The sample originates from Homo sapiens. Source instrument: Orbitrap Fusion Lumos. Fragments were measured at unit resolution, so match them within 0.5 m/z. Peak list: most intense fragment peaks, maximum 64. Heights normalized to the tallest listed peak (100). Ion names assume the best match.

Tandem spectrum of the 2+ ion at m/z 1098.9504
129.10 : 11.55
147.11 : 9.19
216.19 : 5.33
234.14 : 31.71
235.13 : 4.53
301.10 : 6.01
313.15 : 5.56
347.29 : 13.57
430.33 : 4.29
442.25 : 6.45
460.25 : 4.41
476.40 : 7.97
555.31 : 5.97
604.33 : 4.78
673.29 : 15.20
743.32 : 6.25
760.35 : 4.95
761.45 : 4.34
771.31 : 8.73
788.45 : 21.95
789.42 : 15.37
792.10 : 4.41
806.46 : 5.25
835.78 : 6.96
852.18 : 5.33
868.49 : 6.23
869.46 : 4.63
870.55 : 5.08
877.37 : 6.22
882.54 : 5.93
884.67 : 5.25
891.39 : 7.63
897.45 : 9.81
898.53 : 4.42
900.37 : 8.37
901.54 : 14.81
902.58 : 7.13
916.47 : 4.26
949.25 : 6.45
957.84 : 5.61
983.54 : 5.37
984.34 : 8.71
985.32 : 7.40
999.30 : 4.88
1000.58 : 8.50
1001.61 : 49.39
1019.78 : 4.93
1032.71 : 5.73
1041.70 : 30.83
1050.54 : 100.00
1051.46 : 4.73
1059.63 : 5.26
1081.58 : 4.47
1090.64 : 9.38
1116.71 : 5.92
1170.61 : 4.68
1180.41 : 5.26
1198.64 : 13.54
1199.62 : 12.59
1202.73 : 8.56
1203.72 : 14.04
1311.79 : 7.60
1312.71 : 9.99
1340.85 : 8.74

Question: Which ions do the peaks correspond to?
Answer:
147.11  y1+
234.14  y2+
347.29  y3+
476.40  y4+
604.33  y5+
771.31  y6+
301.10  b3+
430.33  b4+
760.35  b7+
897.45  b8+
984.34  b9+
1198.64  b11+
129.10  y1-H2O+
216.19  y2-H2O+
673.29  y6-H3PO4+
788.45  y7-H3PO4+
901.54  y8-H3PO4+
1000.58  y9-H3PO4+
1202.73  y11-H3PO4+
743.32  b7-NH3+
1180.41  b11-H2O+
898.53  b8+ M+1
902.58  y8-H3PO4+ M+1
1199.62  b11+ M+1

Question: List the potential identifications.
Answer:
- ANDESNEHSDVIDS(ph)QELSK (confidence 99%)